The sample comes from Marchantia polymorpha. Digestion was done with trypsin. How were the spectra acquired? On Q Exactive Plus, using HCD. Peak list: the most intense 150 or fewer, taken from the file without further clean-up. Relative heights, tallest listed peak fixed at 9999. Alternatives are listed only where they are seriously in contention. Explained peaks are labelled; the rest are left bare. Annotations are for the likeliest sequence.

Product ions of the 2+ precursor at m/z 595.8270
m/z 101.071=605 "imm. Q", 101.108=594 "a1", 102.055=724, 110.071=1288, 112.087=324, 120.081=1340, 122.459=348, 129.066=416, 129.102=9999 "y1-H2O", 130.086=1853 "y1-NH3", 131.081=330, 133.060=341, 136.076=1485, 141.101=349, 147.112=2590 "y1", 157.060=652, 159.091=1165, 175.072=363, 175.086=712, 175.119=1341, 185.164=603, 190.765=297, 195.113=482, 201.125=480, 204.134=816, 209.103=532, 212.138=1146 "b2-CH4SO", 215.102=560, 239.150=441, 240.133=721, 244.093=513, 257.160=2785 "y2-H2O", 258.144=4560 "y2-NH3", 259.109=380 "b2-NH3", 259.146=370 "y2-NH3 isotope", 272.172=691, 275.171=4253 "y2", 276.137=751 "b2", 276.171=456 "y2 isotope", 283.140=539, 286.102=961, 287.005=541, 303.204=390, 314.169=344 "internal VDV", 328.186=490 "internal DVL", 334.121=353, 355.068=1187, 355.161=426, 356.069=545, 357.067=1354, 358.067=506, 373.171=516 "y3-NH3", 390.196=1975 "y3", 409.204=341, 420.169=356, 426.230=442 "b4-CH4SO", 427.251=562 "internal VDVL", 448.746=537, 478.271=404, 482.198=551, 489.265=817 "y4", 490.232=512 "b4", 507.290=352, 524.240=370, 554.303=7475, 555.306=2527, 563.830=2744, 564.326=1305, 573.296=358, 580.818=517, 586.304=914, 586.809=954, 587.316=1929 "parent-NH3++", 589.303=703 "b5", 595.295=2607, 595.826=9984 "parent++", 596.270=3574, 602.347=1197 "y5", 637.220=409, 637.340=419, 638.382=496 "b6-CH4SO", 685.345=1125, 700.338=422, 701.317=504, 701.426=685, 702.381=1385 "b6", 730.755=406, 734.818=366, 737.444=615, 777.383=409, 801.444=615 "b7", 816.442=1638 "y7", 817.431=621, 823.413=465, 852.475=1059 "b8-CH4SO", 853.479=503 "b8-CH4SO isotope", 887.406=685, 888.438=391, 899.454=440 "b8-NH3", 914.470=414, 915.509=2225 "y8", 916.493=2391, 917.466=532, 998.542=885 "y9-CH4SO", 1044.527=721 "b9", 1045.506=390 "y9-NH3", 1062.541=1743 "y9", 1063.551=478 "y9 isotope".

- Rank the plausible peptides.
  1) KM(ox)VDVLVDQK, high, 99%